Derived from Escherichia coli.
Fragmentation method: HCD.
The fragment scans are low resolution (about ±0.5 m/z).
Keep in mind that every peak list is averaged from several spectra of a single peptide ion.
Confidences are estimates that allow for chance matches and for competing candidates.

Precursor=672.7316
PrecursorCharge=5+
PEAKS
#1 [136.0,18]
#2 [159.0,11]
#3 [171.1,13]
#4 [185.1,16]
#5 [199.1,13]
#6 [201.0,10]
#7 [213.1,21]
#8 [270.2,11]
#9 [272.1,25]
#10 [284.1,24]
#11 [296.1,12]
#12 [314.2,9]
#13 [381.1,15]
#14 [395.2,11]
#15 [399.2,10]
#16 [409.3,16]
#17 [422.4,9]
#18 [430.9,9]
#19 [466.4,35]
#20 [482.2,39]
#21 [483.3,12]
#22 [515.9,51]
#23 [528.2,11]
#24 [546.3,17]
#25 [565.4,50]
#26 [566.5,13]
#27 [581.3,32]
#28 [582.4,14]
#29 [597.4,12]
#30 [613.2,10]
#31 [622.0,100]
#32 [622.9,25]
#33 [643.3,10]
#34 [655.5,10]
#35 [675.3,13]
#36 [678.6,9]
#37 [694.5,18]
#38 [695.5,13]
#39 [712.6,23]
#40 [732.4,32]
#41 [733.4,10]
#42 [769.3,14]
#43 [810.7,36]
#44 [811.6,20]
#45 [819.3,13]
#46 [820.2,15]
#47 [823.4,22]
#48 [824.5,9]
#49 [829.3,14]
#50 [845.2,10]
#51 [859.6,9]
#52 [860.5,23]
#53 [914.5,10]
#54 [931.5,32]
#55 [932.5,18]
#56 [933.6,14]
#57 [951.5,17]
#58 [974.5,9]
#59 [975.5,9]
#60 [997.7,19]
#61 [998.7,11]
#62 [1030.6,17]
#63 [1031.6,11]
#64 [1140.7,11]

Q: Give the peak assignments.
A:
136.0: imm(Y)
270.2: b3-H2O
272.1: y2
399.2: b4-H2O
409.3: y3
430.9: y7++
466.4: y8++
515.9: y9++
528.2: b5-H2O
546.3: b5
565.4: y10++
622.0: y11++
643.3: b6
675.3: y5
678.6: y12++
732.4: y6
733.4: y6 M+1
829.3: b7
860.5: y7
914.5: y8-NH3
931.5: y8
932.5: y8 M+1
974.5: b8-H2O
1030.6: y9
1031.6: y9 M+1

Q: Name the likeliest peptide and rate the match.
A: EGTEEPWYVVDKDVENNILVVAQGHEHPR
Est. probability: 99%

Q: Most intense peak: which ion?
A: The peak at m/z 622.0 is the ion y11++, which here means the last 11 residues (LVVAQGHEHPR), charge 2+.